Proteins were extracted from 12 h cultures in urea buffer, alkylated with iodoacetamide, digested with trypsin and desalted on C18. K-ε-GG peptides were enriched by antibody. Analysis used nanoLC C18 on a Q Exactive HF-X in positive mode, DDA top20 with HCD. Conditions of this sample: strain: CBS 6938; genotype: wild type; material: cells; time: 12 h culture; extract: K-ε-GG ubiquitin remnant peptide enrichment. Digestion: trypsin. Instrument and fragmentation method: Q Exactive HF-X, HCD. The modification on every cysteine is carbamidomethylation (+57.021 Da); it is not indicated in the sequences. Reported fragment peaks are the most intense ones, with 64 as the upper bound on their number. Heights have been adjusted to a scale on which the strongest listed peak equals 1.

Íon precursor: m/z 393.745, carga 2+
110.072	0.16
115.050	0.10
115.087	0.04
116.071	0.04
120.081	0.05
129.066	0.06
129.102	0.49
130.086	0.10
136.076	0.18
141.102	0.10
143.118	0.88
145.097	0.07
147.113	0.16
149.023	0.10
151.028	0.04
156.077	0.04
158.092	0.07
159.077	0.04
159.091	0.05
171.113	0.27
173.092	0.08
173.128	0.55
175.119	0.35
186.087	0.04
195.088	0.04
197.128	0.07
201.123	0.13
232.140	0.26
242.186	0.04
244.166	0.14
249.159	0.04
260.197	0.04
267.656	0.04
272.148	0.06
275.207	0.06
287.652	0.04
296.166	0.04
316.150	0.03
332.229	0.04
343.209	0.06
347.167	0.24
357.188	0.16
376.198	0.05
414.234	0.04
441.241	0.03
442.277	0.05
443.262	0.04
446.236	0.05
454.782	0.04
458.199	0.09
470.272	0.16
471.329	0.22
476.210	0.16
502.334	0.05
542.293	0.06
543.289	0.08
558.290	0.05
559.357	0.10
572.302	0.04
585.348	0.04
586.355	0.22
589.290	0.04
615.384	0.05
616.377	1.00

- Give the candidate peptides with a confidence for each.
  1. AVGGK[+114.0429]LK | 99%

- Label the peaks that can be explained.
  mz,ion
147.113,y1
260.197,y2
502.334,y3
559.357,y4
616.377,y5
171.113,b2
129.102,y1-H2O
130.086,y1-NH3
242.186,y2-H2O
143.118,a2
357.188,internal GGK[+114.0429]
470.272,internal GGK[+114.0429]L